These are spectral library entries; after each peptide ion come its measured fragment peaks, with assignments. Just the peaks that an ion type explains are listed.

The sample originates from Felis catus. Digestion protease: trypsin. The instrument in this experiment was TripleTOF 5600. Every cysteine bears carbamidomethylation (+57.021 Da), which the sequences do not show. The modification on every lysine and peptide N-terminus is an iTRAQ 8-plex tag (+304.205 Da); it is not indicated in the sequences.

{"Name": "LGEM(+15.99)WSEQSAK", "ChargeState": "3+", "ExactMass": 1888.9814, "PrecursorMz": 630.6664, "mz": [451.319, 751.392, 418.292, 604.361, 159.089, 609.390, 475.314, 522.360, 576.363, 953.522], "intensity": [1.00, 0.87, 0.78, 0.64, 0.63, 0.40, 0.32, 0.29, 0.25, 0.16], "assignment": ["y1", "b4", "b1", "b3", "immonium W", "y3", "b2", "y2", "a3", "y6"]}
ID confidence: 99%

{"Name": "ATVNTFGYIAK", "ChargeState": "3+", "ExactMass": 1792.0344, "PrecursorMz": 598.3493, "mz": [136.076, 376.248, 522.357, 690.410, 451.314, 477.295, 459.286, 576.371, 995.546, 558.357, 773.457, 635.428, 548.379, 938.511, 791.456, 855.528], "intensity": [1.00, 0.88, 0.81, 0.66, 0.66, 0.44, 0.39, 0.35, 0.29, 0.27, 0.23, 0.18, 0.14, 0.13, 0.11, 0.10], "assignment": ["immonium Y", "b1", "y2", "b4", "y1", "b2", "b2-18", "b3", "b7", "b3-18", "b5-18", "y3", "a3", "b6", "b5", "y5"]}
ID confidence: 99%

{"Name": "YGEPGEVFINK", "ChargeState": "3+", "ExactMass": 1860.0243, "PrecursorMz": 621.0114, "mz": [654.336, 937.453, 565.357, 451.315, 468.273, 1036.521, 284.125, 525.295, 626.342, 678.442, 808.411, 305.211, 909.457, 825.508, 155.082, 548.331, 440.279, 433.308], "intensity": [1.00, 0.85, 0.56, 0.44, 0.38, 0.31, 0.29, 0.23, 0.22, 0.21, 0.20, 0.16, 0.16, 0.13, 0.12, 0.10, 0.09, 0.05], "assignment": ["b3", "b6", "y2", "y1", "b1", "b7", "int GEP", "b2", "a3", "y3", "b5", "whole tag", "a6", "y4", "int PG", "y2-17", "a1", "y1-18"]}
ID confidence: 99%